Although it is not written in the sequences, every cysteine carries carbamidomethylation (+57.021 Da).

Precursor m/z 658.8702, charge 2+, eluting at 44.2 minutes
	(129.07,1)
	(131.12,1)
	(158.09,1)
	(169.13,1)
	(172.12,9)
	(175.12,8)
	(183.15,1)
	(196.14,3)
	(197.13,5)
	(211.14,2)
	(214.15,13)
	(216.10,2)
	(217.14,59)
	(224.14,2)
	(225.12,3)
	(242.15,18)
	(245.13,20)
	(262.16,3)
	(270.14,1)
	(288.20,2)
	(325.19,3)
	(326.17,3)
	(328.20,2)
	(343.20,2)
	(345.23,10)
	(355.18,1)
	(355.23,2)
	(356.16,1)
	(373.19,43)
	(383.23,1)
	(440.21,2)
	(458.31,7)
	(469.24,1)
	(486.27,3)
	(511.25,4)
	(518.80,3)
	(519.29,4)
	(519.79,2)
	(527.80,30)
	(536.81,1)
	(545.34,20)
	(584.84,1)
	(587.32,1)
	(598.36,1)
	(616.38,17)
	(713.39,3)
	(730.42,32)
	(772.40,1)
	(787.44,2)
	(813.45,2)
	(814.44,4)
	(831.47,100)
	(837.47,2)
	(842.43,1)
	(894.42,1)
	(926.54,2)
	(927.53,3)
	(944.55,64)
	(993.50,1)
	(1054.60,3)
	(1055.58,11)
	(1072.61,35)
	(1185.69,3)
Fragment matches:
  175.12 y1 +R
  288.20 y2 +L
  345.23 y3 +G
  458.31 y4 +L
  545.34 y5 +S
  616.38 y6 +A
  730.42 y7 +N
  831.47 y8 +T
  944.55 y9 +I
  1072.61 y10 +Q
  536.81 y10^2+
  1185.69 y11 +L
  245.13 b2 +ML
  373.19 b3 +Q
  486.27 b4 +I
  587.32 b5 +T
  772.40 b7 +NA
  158.09 y1-NH3
  598.36 y6-H2O
  713.39 y7-NH3
  813.45 y8-H2O
  814.44 y8-NH3
  926.54 y9-H2O
  927.53 y9-NH3
  1054.60 y10-H2O
  1055.58 y10-NH3
  527.80 y10-H2O^2+
  584.84 y11-NH3^2+
  355.18 b3-H2O
  217.14 a2
  214.15 int. LQ-CO
  216.10 int. TN
  242.15 int. LQ
  325.19 int. QIT-H2O
  343.20 int. QIT
  355.23 int. LQI
Best match: MLQITNASLGLR, probability 99%
Formula: C56H101N17O17S
Mass error: -1.8 ppm
Share of listed intensity explained: 89%
Bonds covered: 11 of 11
Precursor neutral mass: 1315.726 Da
Order not fixed by the main ion series: none

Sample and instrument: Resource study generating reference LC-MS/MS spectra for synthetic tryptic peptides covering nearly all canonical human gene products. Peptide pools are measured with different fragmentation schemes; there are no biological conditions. Recorded for this sample: run type: standard. Method used for fragmentation: HCD. Sample: chemically synthesised peptides.